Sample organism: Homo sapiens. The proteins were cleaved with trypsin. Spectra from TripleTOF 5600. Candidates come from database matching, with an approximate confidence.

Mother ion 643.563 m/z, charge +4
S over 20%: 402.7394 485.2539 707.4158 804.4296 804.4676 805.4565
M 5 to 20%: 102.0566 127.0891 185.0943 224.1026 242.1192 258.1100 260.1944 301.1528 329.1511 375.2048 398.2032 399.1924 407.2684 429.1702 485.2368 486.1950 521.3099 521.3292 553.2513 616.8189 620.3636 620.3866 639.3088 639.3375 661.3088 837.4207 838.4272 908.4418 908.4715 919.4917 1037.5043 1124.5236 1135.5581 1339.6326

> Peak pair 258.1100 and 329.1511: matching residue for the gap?
The interval measures 71.0411 and matches alanine (A), residue mass 71.0371.

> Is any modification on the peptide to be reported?
None to report.

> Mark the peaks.
imm. E = 102.0566, internal-PS = 185.0943, b3 = 258.1100, y2 = 260.1944, a4 = 301.1528, b4 = 329.1511, internal-NFL = 375.2048, internal-PSVN = 398.2032, internal-PTAE = 399.1924, y7++ = 402.7394, y3 = 407.2684, b5 = 485.2539, y4 = 521.3099, y11++ = 616.8189, y5 = 620.3866, b7 = 639.3088, b15-H2O++ = 661.3088, y6 = 707.4158, y7 = 804.4676, b9 = 837.4207, b10 = 908.4715, y8 = 919.4917, b11 = 1037.5043, b12 = 1124.5236, y10 = 1135.5581, b15 = 1339.6326

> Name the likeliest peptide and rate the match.
AGEARPGPTAESASGPSEDPSVNFLK
ID confidence: secure

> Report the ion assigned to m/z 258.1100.
The peak at m/z 258.1100 belongs to b3, i.e. the first 3 residues (AGE), charge 1+.